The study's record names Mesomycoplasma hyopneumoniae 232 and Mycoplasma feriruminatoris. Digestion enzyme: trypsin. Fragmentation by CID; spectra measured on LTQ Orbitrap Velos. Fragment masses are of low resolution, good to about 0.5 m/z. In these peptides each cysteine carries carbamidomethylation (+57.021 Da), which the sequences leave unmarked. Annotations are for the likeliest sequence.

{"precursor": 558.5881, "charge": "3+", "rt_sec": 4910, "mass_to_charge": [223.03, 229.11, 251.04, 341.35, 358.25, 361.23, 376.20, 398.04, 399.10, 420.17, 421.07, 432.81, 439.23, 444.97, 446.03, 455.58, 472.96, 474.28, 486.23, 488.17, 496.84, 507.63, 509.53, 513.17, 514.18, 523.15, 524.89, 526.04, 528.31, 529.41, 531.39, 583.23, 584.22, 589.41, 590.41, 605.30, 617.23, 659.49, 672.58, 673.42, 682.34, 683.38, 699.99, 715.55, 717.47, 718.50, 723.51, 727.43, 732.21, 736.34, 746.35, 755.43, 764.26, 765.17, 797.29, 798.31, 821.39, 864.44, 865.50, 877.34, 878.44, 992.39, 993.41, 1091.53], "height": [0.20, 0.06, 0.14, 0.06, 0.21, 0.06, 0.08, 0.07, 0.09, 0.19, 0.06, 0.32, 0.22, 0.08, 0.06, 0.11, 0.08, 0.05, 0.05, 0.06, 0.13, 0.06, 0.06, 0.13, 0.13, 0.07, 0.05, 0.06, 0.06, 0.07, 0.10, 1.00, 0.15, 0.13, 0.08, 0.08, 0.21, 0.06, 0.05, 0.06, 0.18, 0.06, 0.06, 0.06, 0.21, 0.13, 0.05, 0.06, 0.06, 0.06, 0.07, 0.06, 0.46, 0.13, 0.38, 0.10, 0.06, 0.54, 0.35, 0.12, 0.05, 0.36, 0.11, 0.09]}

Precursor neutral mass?
First m/z − 1.00728, then × 3: 1672.742 Da.

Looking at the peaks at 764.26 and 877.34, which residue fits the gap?
Delta = 113.08; match: leucine or isoleucine (L/I) (residue mass 113.08).

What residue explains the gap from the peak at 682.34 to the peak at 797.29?
The gap is 114.95, which matches aspartate (D), residue mass 115.03.

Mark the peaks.
y4: 583.23
b6: 764.26
y6: 797.29
b8: 992.39
b7++: 439.23
b5: 617.23
y3: 420.17
y5: 682.34
y4 13C: 584.22
b8++: 496.84
b6 13C: 765.17
b7: 877.34
b8 13C: 993.41
y7++: 455.58
y6 13C: 798.31
b9: 1091.53
y6++: 399.10
y8++: 529.41
b6-H2O: 746.35
y3 13C: 421.07
b4: 488.17
y5 13C: 683.38
b7 13C: 878.44

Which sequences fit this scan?
TEEQEFIDVYNMR 99%